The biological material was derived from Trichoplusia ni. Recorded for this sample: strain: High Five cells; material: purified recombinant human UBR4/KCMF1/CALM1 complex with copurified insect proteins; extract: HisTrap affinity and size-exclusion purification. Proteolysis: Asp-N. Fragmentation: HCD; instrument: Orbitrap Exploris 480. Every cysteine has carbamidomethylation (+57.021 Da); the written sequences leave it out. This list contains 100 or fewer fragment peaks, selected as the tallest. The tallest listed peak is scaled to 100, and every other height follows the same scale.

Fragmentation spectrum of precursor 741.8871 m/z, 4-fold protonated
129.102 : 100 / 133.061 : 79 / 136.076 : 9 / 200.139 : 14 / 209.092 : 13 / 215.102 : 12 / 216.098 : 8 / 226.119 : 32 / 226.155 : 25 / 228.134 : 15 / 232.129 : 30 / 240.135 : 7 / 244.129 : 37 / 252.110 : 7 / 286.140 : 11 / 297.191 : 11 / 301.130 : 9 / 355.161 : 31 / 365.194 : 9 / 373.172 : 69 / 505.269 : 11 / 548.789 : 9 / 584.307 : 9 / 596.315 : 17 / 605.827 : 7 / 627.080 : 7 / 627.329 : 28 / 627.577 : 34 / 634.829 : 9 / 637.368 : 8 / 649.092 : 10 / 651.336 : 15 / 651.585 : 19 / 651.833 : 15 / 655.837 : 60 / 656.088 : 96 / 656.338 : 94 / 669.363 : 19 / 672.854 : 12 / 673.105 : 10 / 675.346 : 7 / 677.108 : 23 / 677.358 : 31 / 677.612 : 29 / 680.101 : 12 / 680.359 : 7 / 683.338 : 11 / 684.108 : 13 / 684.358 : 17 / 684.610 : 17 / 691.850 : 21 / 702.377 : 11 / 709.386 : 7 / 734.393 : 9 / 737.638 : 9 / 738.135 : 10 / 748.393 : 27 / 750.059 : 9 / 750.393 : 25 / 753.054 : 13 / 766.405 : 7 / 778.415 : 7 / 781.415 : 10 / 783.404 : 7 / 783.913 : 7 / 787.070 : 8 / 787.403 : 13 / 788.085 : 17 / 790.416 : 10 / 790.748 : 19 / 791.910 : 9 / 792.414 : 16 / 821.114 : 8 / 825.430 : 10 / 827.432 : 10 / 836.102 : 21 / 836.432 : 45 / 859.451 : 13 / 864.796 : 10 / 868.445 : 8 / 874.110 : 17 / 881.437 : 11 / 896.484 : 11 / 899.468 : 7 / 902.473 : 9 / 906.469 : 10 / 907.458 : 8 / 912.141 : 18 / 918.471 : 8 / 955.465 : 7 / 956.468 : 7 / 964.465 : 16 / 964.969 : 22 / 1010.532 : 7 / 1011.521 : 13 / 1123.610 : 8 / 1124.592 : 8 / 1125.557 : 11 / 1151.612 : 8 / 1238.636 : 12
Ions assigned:
133.061,y1
215.102,y2-NH3
226.119,b2-H2O
232.129,y2
244.129,b2
297.191,int(PKA)
355.161,b3-H2O
365.194,int(IHN)
373.172,b3
505.269,b9 2+
548.789,b10 2+
584.307,b11 2+
596.315,y5
634.829,b12 2+
637.368,int(PKAPDK)
669.363,b6
683.338,b13-NH3 2+
691.850,b13 2+
737.638,prec-NH3 4+
748.393,b14 2+
766.405,b7
783.404,b15-NH3 2+
783.913,b15-NH3 2+ 13C
790.416,b22 3+
790.748,b22 3+ 13C
791.910,b15 2+
792.414,b15 2+ 13C
836.102,b23 3+
836.432,b23 3+ 13C
864.796,y24 3+
874.110,b24 3+
881.437,b8
899.468,y16 2+
955.465,b18-H2O 2+
964.465,b18 2+
964.969,b18 2+ 13C
Peptide call: DKEPKAPDKSATNISTEDSKLIHNLVN
Assignment confidence: 99%
Calculated monoisotopic mass: 2963.5200 Da; Matched intensity: 38%; Cleavages seen: 18 of 26; Measured neutral mass: 2963.519 Da; Residues the ladder does not order: D1-K2, P4-A6, T16-D18, S19-I22